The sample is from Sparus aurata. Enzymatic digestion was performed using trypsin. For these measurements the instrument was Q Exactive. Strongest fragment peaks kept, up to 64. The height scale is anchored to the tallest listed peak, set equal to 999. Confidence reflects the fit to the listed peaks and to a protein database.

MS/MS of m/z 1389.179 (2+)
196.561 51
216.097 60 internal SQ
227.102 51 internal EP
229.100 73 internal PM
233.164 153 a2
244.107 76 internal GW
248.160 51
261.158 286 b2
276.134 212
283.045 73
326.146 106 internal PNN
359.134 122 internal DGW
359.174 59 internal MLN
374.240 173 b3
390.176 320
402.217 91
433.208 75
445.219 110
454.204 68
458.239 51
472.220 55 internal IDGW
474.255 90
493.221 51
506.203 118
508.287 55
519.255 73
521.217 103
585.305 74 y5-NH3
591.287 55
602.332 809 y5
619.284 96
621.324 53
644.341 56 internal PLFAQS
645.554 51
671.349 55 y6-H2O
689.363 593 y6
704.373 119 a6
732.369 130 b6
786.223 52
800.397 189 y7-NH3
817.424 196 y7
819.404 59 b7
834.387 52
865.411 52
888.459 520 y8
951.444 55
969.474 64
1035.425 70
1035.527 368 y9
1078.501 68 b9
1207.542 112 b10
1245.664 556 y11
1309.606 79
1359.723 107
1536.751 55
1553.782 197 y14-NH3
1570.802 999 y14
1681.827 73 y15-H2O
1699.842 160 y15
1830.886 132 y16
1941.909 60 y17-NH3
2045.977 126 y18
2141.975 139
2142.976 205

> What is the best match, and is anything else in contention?
FIIDGWSQMEPNNPLFAQSPMLNK [0.99]
Likely also present: FQNMIPFDQMTIEDLNDTFPETK (2+, m/z 1387.64): y2 (248.160), b2 (276.134), b3 (390.176), y4 (474.255), b4 (521.217), y5 (621.324), y8 (951.444)